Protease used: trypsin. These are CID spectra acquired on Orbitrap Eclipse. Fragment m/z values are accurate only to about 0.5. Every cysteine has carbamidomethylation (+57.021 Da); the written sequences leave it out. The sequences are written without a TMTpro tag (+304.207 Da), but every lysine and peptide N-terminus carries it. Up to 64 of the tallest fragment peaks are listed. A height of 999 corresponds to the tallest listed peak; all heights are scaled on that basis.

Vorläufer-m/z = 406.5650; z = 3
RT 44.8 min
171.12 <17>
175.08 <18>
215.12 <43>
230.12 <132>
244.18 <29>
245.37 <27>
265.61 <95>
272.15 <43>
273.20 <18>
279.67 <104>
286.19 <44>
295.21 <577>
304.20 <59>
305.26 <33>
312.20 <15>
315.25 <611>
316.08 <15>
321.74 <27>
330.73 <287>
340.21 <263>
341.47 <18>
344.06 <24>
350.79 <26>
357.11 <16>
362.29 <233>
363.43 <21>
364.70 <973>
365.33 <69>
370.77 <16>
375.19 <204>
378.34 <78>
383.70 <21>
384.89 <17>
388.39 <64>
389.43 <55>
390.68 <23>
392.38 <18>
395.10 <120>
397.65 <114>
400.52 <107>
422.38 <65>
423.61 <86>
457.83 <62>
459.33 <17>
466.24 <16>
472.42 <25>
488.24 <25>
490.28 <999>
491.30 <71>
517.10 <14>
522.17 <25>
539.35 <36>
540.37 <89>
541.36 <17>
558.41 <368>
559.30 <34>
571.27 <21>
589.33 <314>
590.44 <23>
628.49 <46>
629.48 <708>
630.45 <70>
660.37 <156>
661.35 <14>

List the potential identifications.
  GPVAVDAER, probability 0.99

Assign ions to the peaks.
490.28: y4 | 364.70: b5^2 | 629.48: b4 | 315.25: b4^2 | 295.21: y5^2 | 558.41: b3 | 589.33: y5 | 330.73: y6^2 | 362.29: b1 | 375.19: y3 | 660.37: y6 | 540.37: b3-H2O | 491.30: y4+i | 630.45: b4+i | 422.38: b6^2 | 457.83: b7^2 | 304.20: y2 | 559.30: b3+i | 590.44: y5+i | 363.43: b1+i | 541.36: b3-H2O+i | 661.35: y6+i

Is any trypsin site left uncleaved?
Count: 0.